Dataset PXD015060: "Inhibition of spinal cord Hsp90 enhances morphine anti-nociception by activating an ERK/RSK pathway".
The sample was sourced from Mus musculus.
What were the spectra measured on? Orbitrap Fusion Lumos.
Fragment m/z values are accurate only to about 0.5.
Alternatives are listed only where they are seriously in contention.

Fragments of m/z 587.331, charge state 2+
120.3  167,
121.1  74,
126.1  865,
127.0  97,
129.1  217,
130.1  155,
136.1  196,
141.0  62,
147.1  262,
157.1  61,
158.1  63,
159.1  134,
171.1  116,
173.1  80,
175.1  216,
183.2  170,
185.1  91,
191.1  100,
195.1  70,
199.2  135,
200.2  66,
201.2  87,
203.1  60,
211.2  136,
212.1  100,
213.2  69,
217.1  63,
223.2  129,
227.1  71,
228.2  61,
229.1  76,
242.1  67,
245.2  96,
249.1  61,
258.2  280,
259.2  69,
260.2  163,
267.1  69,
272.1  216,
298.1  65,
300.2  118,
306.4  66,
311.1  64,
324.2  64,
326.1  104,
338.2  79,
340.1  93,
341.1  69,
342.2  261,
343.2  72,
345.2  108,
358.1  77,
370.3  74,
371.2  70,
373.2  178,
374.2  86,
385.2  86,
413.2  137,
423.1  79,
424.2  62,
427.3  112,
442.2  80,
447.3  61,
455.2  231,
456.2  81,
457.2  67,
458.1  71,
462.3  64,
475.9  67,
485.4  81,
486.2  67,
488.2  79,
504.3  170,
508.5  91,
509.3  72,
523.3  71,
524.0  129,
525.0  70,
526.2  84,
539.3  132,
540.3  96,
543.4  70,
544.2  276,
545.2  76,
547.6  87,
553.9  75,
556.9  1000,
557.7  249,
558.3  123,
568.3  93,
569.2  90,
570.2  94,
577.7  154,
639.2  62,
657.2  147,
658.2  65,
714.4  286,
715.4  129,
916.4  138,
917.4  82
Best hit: SK[Acetyl]SDPIMLLK (65%); or [Acetyl]-SKSDPIMLLK (35%)
The peaks do not settle the modification site.
Precursor neutral mass: 1172.647 Da
Peaks accounted for under the best match:
147.1 → y1
260.2 → y2
373.2 → y3
504.3 → y4
714.4 → y6
916.4 → y8
258.2 → b2
345.2 → b3
556.9 → b5
129.1 → y1-H2O
242.1 → y2-H2O
442.2 → b4-H2O
715.4 → y6 M+1
917.4 → y8 M+1